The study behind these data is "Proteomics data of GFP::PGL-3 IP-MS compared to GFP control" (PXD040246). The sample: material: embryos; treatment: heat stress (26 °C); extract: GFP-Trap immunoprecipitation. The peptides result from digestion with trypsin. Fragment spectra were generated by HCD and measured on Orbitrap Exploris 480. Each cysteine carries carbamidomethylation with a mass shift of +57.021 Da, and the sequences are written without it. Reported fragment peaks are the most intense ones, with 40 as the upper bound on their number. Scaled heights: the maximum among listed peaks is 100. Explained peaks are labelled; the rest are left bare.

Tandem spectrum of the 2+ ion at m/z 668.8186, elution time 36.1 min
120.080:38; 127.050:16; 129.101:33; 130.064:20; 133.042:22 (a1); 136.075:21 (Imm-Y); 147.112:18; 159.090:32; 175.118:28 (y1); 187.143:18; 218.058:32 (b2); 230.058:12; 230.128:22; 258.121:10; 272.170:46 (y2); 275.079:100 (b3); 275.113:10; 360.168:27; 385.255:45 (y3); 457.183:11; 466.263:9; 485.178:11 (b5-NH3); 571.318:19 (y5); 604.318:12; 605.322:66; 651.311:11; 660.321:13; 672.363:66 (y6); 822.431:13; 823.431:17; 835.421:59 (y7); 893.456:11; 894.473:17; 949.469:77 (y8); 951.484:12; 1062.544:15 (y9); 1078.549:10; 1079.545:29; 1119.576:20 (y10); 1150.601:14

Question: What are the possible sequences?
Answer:
#1 CGGLNYTADIPR - 99%

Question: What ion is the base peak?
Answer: The signal at m/z 275.079 corresponds to b3, namely the first 3 residues (CGG), charge 1+.

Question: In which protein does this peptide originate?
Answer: Piwi domain-containing protein (csr-1, H2KZD5), residues 742 to 753.

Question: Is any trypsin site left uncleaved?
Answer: No missed cleavages.